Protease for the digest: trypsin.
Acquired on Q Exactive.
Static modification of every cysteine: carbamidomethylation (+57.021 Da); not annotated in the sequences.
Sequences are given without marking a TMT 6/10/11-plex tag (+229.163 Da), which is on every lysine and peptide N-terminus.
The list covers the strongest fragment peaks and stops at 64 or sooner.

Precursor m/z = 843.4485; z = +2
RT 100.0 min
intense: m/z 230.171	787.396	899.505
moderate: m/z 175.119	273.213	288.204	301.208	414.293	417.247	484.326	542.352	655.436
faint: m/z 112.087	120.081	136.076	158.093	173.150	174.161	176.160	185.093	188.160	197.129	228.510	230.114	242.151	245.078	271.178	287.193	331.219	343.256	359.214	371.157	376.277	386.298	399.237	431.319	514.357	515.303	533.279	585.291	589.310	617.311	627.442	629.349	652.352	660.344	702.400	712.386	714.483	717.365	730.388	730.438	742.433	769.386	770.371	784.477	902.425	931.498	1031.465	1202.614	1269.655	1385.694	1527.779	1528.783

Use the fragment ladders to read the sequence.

Neutral precursor mass: 1684.882 Da, from m/z 843.4485 at charge 2+.

y ions in order from the C-terminus, measured from water plus a proton (19.018):
y1 175.119: +156.101 = R
y2 288.204: +113.085 = L/I
y3 417.247: +129.043 = E
y? 787.396: +370.149 = an unassigned stretch
y? 902.425: +115.029 = D
y? 1031.465: +129.040 = E
y? 1385.694: +354.229 = an unassigned stretch
From: last y ion; to: whole peptide (MH+); difference: 300.20 = A with the terminal +229.16

b series from the N-terminal end, starting value H+ (1.007):
b1 301.208: +300.201 = A with the terminal +229.16
b2 414.293: +113.085 = L/I
b3 542.352: +128.059 = Q
b4 655.436: +113.084 = L/I
b5 784.477: +129.041 = E
b6 899.505: +115.028 = D
b? 1269.655: +370.150 = an unassigned stretch
(MH+ - H2O) less the final b ion: 398.22 = an unassigned stretch

Together the steps give ALQLED[370.150 Da]ELR, with each open stretch written as its mass. Leu and Ile weigh the same, so both are written L.

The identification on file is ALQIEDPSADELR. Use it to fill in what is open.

Gap 370.150 -> PSAD (370.149)
Calculated mass 1684.883 Da; observed 1684.882 Da.

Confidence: firm, 99%
Annotation:
175.119  y1
288.204  y2
417.247  y3
787.396  y7
902.425  y8
1031.465  y9
1385.694  y12
301.208  b1
414.293  b2
542.352  b3
655.436  b4
784.477  b5
899.505  b6
1269.655  b10
158.093  y1-NH3
271.178  y2-NH3
399.237  y3-H2O
769.386  y7-H2O
770.371  y7-NH3
273.213  a1
386.298  a2
514.357  a3
627.442  a4
185.093  int PS
242.151  int LQ
245.078  int ED
371.157  int DPSA
112.087  imm(R-NH3)
230.171  whole tag